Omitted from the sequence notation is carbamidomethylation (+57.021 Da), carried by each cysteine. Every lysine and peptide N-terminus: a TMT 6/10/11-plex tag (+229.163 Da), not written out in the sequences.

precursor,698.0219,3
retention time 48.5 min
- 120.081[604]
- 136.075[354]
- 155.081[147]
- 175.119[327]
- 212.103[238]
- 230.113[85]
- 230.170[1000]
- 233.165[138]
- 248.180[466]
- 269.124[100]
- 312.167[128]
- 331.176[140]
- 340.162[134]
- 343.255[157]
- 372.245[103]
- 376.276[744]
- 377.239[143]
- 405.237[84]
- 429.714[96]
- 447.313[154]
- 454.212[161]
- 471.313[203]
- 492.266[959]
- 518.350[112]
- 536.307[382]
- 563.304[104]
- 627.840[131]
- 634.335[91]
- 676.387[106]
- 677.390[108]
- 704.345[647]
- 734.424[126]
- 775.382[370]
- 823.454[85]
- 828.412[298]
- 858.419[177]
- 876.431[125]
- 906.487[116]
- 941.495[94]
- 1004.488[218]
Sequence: FDPDATQFIEYCK
Confidence: confident, 99%
Modified residues: only the fixed ones; Elemental formula: C90[13C]8H144N18[15N]2O28S; Precursor mass error: +2.4 ppm; Matched intensity: 65%; Backbone bonds with an ion: 10 of 12; Observed mass: 2091.044 Da; Order not fixed by the main ion series: P3-D4, E10-Y11
Peaks accounted for:
- 120.081[604] imm(F)
- 136.075[354] imm(Y)
- 155.081[147] unassigned
- 175.119[327] unassigned
- 212.103[238] internal-TQ-H2O
- 230.113[85] internal-TQ
- 230.170[1000] cleaved tag
- 233.165[138] unassigned
- 248.180[466] unassigned
- 269.124[100] unassigned
- 312.167[128] unassigned
- 331.176[140] unassigned
- 340.162[134] unassigned
- 343.255[157] unassigned
- 372.245[103] unassigned
- 376.276[744] y1
- 377.239[143] b1
- 405.237[84] unassigned
- 429.714[96] unassigned
- 447.313[154] unassigned
- 454.212[161] unassigned
- 471.313[203] unassigned
- 492.266[959] b2
- 518.350[112] unassigned
- 536.307[382] y2
- 563.304[104] unassigned
- 627.840[131] unassigned
- 634.335[91] unassigned
- 676.387[106] unassigned
- 677.390[108] unassigned
- 704.345[647] b4
- 734.424[126] unassigned
- 775.382[370] b5
- 823.454[85] unassigned
- 828.412[298] y4
- 858.419[177] y12^2
- 876.431[125] b6
- 906.487[116] unassigned
- 941.495[94] y5
- 1004.488[218] b7

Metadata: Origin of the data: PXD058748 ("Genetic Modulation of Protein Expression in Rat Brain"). Organism: Rattus norvegicus. Sample details: material: whole brain. Protein cleavage by trypsin. Measured on Orbitrap Fusion (HCD).